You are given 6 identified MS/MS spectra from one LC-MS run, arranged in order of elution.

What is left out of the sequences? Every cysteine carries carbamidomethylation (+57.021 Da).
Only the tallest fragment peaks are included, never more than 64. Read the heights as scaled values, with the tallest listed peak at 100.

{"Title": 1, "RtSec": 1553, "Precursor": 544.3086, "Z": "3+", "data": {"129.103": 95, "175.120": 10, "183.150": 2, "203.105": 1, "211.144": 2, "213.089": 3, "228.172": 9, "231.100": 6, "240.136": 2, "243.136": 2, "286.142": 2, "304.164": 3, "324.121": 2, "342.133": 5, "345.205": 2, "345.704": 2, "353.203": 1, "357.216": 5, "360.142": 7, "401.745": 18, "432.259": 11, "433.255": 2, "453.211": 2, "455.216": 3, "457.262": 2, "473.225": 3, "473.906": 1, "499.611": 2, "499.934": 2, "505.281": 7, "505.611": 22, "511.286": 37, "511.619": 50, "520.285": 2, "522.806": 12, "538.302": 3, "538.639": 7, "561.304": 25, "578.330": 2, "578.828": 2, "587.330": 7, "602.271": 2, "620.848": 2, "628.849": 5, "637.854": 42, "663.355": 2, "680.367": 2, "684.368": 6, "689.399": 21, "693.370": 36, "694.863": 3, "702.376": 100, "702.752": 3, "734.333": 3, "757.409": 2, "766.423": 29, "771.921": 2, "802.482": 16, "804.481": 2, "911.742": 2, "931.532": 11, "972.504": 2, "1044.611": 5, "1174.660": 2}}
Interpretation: VKETELELKEKER
Estimated probability: 99%
Mods: none; Calculated mass: 1629.8938 Da; Protein match: Septin-8 (SEPTIN8, Q92599); Protein positions: 352-364
Peak identities: y11^2 (702.38), y12^3 M+1 (511.62), y10^2 (637.85), y12^3 (511.29), y11-18^2 (693.37), y12^2 (766.42), y4 (561.30), y5 (689.40), y6^2 (401.75), y6 (802.48), y8^2 (522.81), y7 (931.53), y3 (432.26), y1 (175.12), b2 (228.17), y9^2 (587.33), int(ETE) (360.14), int(ET) (231.10), y8 (1044.61), int(ETE-18) (342.13), b3 (357.22), y10-18^2 (628.85), int(ET-18) (213.09), parent-18^3 (538.30), y2 (304.16), int(ETEL) (473.23), int(EL) (243.14), b2-17 (211.14), y5^2 (345.21), y9-18^2 M+1 (578.83), y9-18^2 (578.33), y7-18^2 (457.26), int(ET-28) (203.11)

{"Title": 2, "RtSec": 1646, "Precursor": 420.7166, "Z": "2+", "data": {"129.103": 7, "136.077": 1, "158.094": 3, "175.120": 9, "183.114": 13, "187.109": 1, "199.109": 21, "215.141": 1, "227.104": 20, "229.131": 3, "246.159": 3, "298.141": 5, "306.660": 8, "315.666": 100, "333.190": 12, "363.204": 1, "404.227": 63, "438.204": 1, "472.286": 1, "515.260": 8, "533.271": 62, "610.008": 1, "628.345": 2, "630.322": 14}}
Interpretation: [Gln->pyro-Glu]-QVPEASAR
Estimated probability: 99%
Mods: cyclisation to pyroglutamate on the N-terminus; Calculated mass: 839.4137 Da; Protein match: Septin-1 (SEPTIN1, Q8WYJ6); Protein positions: 60-67
Peak identities: y6^2 (315.67), y4 (404.23), y5 (533.27), int(PE-28) (199.11), int(PE) (227.10), y6 (630.32), a2 (183.11), y3 (333.19), y1 (175.12), y6-18^2 (306.66), y5-18 (515.26), int(PEA) (298.14), y2 (246.16), y1-17 (158.09), y2-17 (229.13)

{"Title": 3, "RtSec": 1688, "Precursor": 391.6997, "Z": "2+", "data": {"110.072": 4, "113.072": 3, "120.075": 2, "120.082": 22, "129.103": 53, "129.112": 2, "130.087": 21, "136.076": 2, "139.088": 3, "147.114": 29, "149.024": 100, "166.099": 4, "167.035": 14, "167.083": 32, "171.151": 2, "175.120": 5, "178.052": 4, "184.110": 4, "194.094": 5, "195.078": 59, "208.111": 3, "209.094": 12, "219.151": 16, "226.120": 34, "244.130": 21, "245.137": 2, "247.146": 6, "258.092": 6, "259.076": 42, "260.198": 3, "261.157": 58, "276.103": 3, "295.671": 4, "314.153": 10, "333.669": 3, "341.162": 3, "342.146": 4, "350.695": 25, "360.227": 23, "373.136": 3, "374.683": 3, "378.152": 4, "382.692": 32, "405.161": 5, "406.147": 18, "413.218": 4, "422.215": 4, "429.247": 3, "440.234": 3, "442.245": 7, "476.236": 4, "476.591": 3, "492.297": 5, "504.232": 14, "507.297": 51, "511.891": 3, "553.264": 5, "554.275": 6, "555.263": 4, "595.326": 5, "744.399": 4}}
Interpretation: QM[Oxidation]FVNK
Estimated probability: 98%
Mods: oxidation on M2; Calculated mass: 781.3793 Da; Protein match: Septin-8 (SEPTIN8, Q92599); Protein positions: 346-351
Peak identities: y2 (261.16), y1-18 (129.10), y4 (507.30), b2-17 (259.08), parent-18^2 (382.69), y1 (147.11), y3 (360.23), F immonium (120.08), y2-17 (244.13), y1-17 (130.09), b3-17 (406.15), int(FV-28) (219.15), b4-18 (504.23), int(FV) (247.15), b2-18 (258.09), b3-18 (405.16), b2 (276.10)

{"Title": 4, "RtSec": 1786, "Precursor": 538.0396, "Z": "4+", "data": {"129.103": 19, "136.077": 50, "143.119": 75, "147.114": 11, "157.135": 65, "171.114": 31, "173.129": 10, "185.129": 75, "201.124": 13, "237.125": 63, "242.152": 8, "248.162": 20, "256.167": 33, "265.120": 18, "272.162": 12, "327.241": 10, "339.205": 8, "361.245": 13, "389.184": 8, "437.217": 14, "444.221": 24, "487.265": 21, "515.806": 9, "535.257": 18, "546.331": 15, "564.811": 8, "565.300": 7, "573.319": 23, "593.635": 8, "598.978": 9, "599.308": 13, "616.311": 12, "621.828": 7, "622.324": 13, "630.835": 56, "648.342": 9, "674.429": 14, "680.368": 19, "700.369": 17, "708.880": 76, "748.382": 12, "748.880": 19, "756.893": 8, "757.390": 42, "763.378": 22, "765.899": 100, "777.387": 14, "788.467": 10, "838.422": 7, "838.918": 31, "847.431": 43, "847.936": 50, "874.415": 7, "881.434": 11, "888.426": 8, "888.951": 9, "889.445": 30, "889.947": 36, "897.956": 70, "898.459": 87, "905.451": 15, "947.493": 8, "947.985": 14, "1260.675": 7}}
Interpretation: LAAVTYNGVDN[Deamidated]NKNKGQLTK
Estimated probability: 85%
Close rivals: LAAVTYNGVDNN[Deamidated]KNKGQLTK [10%]
The peaks do not settle the modification site.
Mods: deamidation on N11; Calculated mass: 2148.1175 Da; Protein match: Septin-7 (SEPTIN7, Q16181); Protein positions: 314-333
Peak identities (first sequence): y14^2 (765.90), y16^2 M+1 (898.46), y13^2 (708.88), b2 (185.13), int(AV-28) (143.12), y16^2 (897.96), a2 (157.14), int(TY-28) (237.13), y11^2 (630.84), Y immonium (136.08), y15^2 M+1 (847.94), y15^2 (847.43), y14-17^2 (757.39), y16-17^2 M+1 (889.95), b3 (256.17), int(AV) (171.11), y15-17^2 (838.92), y16-17^2 (889.45), y10^2 (573.32), y2 (248.16), y1-18 (129.10), y12^2 (680.37), int(TY) (265.12), y13-17^2 (700.37), y5 (546.33), y6 (674.43), y11-17^2 (622.32), y16^3 M+1 (599.31), int(VT) (201.12), y3 (361.25), int(AVT) (272.16), y1 (147.11), y7 (788.47), int(VT-28) (173.13), y16^3 (598.98), y16-18^2 (888.95), y9^2 (515.81), y10-17^2 (564.81), int(QL) (242.15), y14-18^2 (756.89), y17^2 (947.49), y15-18^2 (838.42), y15^3 (565.30), y11 (1260.68), y11-18^2 (621.83)

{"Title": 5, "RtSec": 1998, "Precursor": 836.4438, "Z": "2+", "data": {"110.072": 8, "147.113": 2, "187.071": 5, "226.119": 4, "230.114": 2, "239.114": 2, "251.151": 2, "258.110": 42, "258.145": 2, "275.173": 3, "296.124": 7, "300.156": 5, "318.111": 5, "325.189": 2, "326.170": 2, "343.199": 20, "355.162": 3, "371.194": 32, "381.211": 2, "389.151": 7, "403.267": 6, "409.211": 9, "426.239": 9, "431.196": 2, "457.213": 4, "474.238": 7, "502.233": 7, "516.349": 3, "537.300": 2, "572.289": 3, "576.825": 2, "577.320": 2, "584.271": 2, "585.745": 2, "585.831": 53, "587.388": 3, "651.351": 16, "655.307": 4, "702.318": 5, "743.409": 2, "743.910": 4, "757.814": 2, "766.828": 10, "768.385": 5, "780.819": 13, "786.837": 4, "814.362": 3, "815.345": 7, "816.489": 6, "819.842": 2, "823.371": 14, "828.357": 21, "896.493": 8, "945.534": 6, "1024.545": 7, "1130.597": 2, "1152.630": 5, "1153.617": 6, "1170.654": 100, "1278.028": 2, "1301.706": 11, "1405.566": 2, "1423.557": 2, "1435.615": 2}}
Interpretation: ADALMPQETQALKQK
Estimated probability: 99%
Mods: none; Calculated mass: 1670.8662 Da; Protein match: Septin-1 (SEPTIN1, Q8WYJ6); Protein positions: 177-191
Peak identities: y10 (1170.65), y10^2 (585.83), b3 (258.11), b4 (371.19), a4 (343.20), y11^2 (651.35), y11 (1301.71), b5 (502.23), a5 (474.24), y7 (816.49), y3 (403.27), y10-17 (1153.62), y8 (945.53), y10-18 (1152.63), b2 (187.07), int(DAL) (300.16), int(PQETQA) (655.31), int(PQ) (226.12), y2 (275.17), int(PQE) (355.16), y4 (516.35), y5 (587.39), y10-17^2 (577.32), a3 (230.11), y1 (147.11), y10-18^2 (576.83), y9^2 (537.30), int(PQETQ) (584.27), int(DALM) (431.20), y13^2 (743.41), y2-17 (258.15)

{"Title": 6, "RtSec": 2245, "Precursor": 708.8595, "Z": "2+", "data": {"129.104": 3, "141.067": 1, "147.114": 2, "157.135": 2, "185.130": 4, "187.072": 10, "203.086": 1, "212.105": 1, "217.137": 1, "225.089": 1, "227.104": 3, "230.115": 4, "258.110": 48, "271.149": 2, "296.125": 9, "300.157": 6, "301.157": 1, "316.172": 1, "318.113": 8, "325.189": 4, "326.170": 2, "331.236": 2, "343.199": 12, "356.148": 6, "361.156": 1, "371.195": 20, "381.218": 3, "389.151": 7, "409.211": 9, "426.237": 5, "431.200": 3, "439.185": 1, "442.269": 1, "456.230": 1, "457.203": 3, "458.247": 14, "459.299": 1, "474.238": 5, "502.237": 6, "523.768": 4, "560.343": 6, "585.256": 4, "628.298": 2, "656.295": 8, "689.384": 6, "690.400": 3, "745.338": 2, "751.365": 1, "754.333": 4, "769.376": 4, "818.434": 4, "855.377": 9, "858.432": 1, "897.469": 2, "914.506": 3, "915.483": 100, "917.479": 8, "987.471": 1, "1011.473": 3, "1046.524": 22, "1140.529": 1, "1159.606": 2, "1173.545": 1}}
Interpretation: ADALMPQ[Deamidated]ETQALK
Estimated probability: 99%
Mods: deamidation on Q7; Calculated mass: 1415.6966 Da; Protein match: Septin-1 (SEPTIN1, Q8WYJ6); Protein positions: 177-189
Peak identities: y8 (915.48), b3 (258.11), y9 (1046.52), b4 (371.20), y8^2 (458.25), a4 (343.20), b2 (187.07), int(PQ[Deamidated]ETQA) (656.30), int(PQ[Deamidated]E) (356.15), y6 (689.38), y5 (560.34), int(DAL) (300.16), b5 (502.24), a5 (474.24), y7 (818.43), a3 (230.12), int(PQ[Deamidated]ETQ) (585.26), int(AL) (185.13), y9^2 (523.77), int(DALM) (431.20), y1-18 (129.10), int(PQ[Deamidated]) (227.10), y1 (147.11), int(AL-28) (157.14), y3 (331.24), y8-18 (897.47), y10 (1159.61), y4 (459.30), int(ALM) (316.17), y4-17 (442.27)

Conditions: The origin of the sample is Homo sapiens. Proteins were subjected to digestion with trypsin. Fragmentation was carried out by HCD.